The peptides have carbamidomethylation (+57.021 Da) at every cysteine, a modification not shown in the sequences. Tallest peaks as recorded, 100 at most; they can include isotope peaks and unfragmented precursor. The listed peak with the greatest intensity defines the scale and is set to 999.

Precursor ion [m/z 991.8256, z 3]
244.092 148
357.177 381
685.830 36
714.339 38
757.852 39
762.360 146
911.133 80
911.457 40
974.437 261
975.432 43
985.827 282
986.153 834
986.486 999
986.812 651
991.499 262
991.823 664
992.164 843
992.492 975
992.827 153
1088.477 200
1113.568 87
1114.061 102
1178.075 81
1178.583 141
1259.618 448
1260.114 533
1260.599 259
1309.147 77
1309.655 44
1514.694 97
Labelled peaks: y5 at 762.36 | y7 +PD at 974.44 | y8 +N at 1088.48 | y11++ +PGK at 685.83 | y12++ +G at 714.34 | y13 +S at 1514.69 | y13++ at 757.85 | y19++ at 1113.57 | y20++ +E at 1178.08 | y21++ +Y at 1259.62 | y22++ +V at 1309.15 | b2 +QD at 244.09 | b3 +L at 357.18 | p-H2O+++ at 985.83 | p-NH3+++ at 986.15 | p+++ at 991.82 | y7 isotope at 975.43 | p-NH3+++ isotope at 986.49 | p-NH3+++ 2nd isotope at 986.81 | p+++ isotope at 992.16 | p+++ 2nd isotope at 992.49 | p+++ 3rd isotope at 992.83 | y19++ isotope at 1114.06 | y20++ isotope at 1178.58 | y21++ isotope at 1260.11 | y22++ isotope at 1309.66
Matches:
1) QDLVYEKEDLLISGPGKNPDYNFYR (0.90)
Formula: C135H201N33O43; Theoretical neutral mass: 2972.4556 Da; Cleavages seen: 11 of 24; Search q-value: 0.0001; Protein: NADH-quinone oxidoreductase subunit I (nuoI, Q88FH0); Location: 130-154; Taxon: Pseudomonas putida; Precursor neutral mass: 2972.455 Da

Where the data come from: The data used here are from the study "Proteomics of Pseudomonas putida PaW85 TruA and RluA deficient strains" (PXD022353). The sample was obtained from Pseudomonas putida KT2440. Sample details: strain: PaW85 (KT2440 isogenic); material: whole cells; genotype: truA deletion; medium: M9 glucose + casamino acids; time: mid-log phase. Cleavage enzyme: trypsin. Run on LTQ Orbitrap XL.